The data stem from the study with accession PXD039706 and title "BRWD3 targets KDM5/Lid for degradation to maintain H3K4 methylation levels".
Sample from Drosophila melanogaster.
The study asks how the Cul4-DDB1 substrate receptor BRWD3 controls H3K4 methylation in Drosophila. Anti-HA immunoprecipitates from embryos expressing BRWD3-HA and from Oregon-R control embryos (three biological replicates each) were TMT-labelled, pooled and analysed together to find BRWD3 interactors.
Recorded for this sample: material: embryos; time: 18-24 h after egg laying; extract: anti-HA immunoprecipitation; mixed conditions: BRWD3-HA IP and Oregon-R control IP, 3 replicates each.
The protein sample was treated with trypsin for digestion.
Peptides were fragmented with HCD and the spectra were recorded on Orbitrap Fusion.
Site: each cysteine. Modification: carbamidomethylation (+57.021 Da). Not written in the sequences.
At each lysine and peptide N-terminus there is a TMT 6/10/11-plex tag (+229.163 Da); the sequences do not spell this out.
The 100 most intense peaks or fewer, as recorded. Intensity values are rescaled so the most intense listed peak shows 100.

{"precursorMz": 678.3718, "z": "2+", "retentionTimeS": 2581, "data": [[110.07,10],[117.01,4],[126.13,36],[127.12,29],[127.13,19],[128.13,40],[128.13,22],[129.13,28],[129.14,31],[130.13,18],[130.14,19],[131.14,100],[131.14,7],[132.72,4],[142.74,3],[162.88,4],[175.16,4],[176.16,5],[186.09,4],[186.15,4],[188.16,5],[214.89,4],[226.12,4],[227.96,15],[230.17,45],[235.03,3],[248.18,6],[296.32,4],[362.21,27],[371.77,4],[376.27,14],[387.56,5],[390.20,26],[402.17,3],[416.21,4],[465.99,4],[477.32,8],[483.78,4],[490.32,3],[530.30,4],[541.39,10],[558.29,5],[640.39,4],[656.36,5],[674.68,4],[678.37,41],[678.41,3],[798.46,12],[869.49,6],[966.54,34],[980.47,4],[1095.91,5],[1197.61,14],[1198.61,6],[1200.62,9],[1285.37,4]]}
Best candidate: CPAGTYTK, 99%
Calculated monoisotopic mass: 1354.7321 Da
Precursor error: -2.2 ppm
Backbone bonds with an ion: 6 of 7
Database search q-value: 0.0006
Source protein: Uninflatable, isoform C (uif, E1JHA6)
Protein positions: 1892-1899
Organism: Drosophila melanogaster
Ions assigned:
- 376.27: y1
- 477.32: y2
- 640.39: y3
- 798.46: y5
- 869.49: y6
- 966.54: y7
- 483.78: y7(2+)
- 390.20: b1
- 558.29: b3
- 980.47: b7
- 362.21: a1
- 530.30: a3
- 678.37: prec(2+)
- 226.12: internal-PAG
- 230.17: tag ion
- 126.13: tag reporter
- 127.12: tag reporter
- 127.13: tag reporter
- 128.13: tag reporter
- 128.13: tag reporter
- 129.13: tag reporter
- 129.14: tag reporter
- 130.13: tag reporter
- 130.14: tag reporter
- 131.14: tag reporter
- 131.14: tag reporter